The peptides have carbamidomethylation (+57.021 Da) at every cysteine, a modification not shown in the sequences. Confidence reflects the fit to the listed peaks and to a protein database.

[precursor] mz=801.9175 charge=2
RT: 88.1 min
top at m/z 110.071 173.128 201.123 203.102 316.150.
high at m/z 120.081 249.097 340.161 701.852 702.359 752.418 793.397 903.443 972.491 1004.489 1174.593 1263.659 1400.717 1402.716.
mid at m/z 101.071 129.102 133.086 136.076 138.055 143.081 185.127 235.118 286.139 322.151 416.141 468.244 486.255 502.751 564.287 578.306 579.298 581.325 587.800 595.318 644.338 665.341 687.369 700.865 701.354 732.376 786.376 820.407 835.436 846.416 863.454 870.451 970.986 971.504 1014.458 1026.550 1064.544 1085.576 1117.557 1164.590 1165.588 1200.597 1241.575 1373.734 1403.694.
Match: TVDLGLTGNHGVVHPS - 0.99
Intensity explained: 72% | Cleavages seen: 12 of 15 | Protein match: Complex I assembly factor ACAD9, mitochondrial (ACAD9, Q9H845) | Position in protein: 478-493 | Taxon: Homo sapiens | Measured neutral mass: 1601.820 Da | Residues whose order the peaks leave open: T1-V2, G11-V12, P15-S16
Explained peaks:
mz,ion
110.071,imm H
173.128,a2
201.123,b2
203.102,y2
235.118,int. HP
286.139,int. DLG
316.150,b3
322.151,y3-H2O
340.161,y3
468.244,b5-H2O
486.255,b5
502.751,y10(2+)
581.325,b6-H2O
587.800,y12(2+)
595.318,y6
644.338,y13(2+)
700.865,b14(2+)
701.852,y14(2+)
702.359,y14(2+) M+1
732.376,y7
793.397,parent-NH3(2+)
846.416,y8
903.443,y9
1004.489,y10
1117.557,y11
1164.590,b12
1165.588,b12 M+1
1174.593,y12
1263.659,b13
1400.717,b14
1402.716,y14

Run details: The sample was obtained from Homo sapiens. Experimental condition: material: cultured cells; method: SILAC triplex (light, medium, heavy), Q Exactive HCD DDA; mixed cell types: embryonic stem cells, embryonic stem cell-derived MSC, bone marrow-derived MSC; extract: chromatin-bound protein fraction; fraction: 7. Frag. method: HCD.